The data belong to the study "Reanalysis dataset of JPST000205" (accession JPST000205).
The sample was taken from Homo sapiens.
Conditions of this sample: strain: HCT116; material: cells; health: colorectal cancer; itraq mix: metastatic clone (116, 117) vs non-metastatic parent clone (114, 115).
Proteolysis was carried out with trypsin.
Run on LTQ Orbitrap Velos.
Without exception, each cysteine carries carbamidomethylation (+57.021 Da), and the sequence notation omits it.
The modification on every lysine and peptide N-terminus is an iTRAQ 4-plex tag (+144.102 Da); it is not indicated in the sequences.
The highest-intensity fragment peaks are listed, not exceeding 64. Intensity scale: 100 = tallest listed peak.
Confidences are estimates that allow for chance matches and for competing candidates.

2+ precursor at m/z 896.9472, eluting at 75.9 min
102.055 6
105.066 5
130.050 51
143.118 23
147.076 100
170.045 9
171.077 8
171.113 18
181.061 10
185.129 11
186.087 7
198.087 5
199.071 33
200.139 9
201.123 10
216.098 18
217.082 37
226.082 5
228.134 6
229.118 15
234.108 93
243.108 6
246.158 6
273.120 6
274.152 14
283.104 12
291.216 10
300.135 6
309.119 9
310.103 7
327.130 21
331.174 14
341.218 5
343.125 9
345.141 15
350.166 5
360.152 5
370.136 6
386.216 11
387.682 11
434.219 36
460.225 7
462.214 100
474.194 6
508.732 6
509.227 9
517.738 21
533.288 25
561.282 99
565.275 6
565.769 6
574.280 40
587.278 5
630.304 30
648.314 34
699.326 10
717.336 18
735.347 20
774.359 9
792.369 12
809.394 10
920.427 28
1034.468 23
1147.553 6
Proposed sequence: EGMVSSGQNLLAVESQ
Assignment confidence: 98%
Mods: only the fixed ones | Molecular formula: C71[13C]3H125N20[15N]O28S | Monoisotopic mass: 1791.8795 Da | Share of listed intensity explained: 75% | Cleavages seen: 12 of 15 | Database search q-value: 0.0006 | Protein's organism: Homo sapiens | Stretches of unproven order: L11-E14
Ion assignments: immonium E at 102.055 | y1-NH3 at 130.050 | AV-CO internal at 143.118 | y1 at 147.076 | AV internal at 171.113 | LA internal at 185.129 | GQ internal at 186.087 | NL-CO internal at 200.139 | VE-CO internal at 201.123 | y2-H2O at 216.098 | y2-NH3 at 217.082 | NL internal at 228.134 | VE internal at 229.118 | y2 at 234.108 | QN internal at 243.108 | a1 at 246.158 | SGQ internal at 273.120 | b1 at 274.152 | b2 at 331.174 | NLL internal at 341.218 | y3-H2O at 345.141 | SSGQ internal at 360.152 | a3 at 434.219 | b3 at 462.214 | a4 at 533.288 | b4 at 561.282 | b5-H2O at 630.304 | b5 at 648.314 | b6-H2O at 717.336 | b6 at 735.347 | b7-H2O at 774.359 | b7 at 792.369 | b8 at 920.427 | b9 at 1034.468 | b10 at 1147.553